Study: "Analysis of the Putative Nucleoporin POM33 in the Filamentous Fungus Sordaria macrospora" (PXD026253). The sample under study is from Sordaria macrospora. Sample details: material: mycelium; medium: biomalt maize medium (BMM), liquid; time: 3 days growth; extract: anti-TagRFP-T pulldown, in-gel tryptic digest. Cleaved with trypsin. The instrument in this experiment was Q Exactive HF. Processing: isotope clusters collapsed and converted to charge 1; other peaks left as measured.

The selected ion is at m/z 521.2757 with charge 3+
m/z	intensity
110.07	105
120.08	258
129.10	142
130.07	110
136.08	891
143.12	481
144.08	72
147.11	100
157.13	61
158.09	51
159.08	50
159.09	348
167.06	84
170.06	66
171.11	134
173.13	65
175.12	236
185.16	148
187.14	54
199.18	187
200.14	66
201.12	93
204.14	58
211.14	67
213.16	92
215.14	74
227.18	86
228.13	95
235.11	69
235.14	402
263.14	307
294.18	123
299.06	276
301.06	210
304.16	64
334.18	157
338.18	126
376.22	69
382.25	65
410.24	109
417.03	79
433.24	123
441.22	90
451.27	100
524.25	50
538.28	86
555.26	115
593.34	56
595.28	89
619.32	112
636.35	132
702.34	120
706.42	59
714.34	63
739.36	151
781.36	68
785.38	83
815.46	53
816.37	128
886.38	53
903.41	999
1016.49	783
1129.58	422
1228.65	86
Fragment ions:
* 175.12 = y1 +R
* 304.16 = y2 +E
* 441.22 = y3 +H
* 555.26 = y4 +N
* 702.34 = y5 +F
* 816.37 = y6 +N
* 903.41 = y7 +S
* 1016.49 = y8 +L
* 1129.58 = y9 +I
* 1228.65 = y10 +V
* 171.11 = b2 +GI
* 334.18 = b3 +Y
* 433.24 = b4 +V
* 158.09 = y1-NH3
* 886.38 = y7-NH3
* 143.12 = a2
* 173.13 = LS-CO internal
* 185.16 = VI-CO internal
* 199.18 = IL-CO internal
* 201.12 = LS internal
* 213.16 = VI internal
* 227.18 = IL internal
* 235.14 = YV-CO internal
* 263.14 = YV internal
* 376.22 = IYV internal
* 110.07 = imm. H
* 120.08 = imm. F
* 136.08 = imm. Y
Match: GIYVILSNFNHER [very high]
Mods: none | Calculated monoisotopic mass: 1560.8049 Da | Error: +0.3 ppm | Bonds covered: 11 of 12 | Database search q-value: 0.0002 | Protein match: Cytochrome b5 heme-binding domain-containing protein (SMACR_05553, A0A8S9A050) | Taxon: Sordaria macrospora | Precursor neutral mass: 1560.805 Da | Order taken from the database: G1-I2